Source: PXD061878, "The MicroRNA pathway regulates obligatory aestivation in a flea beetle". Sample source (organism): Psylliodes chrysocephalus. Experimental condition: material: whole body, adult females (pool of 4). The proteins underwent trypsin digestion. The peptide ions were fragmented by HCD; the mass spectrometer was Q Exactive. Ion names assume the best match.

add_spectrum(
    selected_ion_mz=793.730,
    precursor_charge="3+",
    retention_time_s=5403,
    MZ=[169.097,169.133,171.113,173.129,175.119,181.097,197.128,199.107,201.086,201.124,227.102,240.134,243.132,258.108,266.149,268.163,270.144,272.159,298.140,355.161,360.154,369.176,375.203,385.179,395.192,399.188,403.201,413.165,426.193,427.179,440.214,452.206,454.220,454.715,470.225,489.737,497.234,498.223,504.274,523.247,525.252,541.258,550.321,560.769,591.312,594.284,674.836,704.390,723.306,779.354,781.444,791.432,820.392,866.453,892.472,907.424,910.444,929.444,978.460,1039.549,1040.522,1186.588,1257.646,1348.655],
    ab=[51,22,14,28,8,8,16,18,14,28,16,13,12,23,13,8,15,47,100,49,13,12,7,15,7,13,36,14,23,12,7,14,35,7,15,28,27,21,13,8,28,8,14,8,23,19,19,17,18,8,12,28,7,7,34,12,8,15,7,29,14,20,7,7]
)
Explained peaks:
| m/z | ion |
|---|---|
| 173.13 | a2 |
| 175.12 | y1 |
| 201.12 | b2 |
| 272.16 | b3 |
| 375.20 | a4 |
| 403.20 | b4 |
| 504.27 | y4 |
| 591.31 | y5 |
| 704.39 | y6 |
| 791.43 | y7 |
| 892.47 | y8 |
| 1039.55 | y9 |
| 1186.59 | y10 |
| 1257.65 | y11 |
Interpretation: SIAMIPTFC[Carbamidomethyl]TAFFTSLSDLTR
Assignment confidence: very strong, 99%
Also possible: -
Elemental formula: C107H167N25O32S2
Calculated mass: 2378.1650 Da
Matched intensity: 27%
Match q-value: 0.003
Protein match: Protein Malvolio (PSYICH_LOCUS1651, A0A9P0CGS7)
Residues: 405-425
Protein's organism: Psylliodes chrysocephalus
Measured neutral mass: 2378.168 Da
Residues the ladder does not order: S1-I2, I5-T10, D18-T20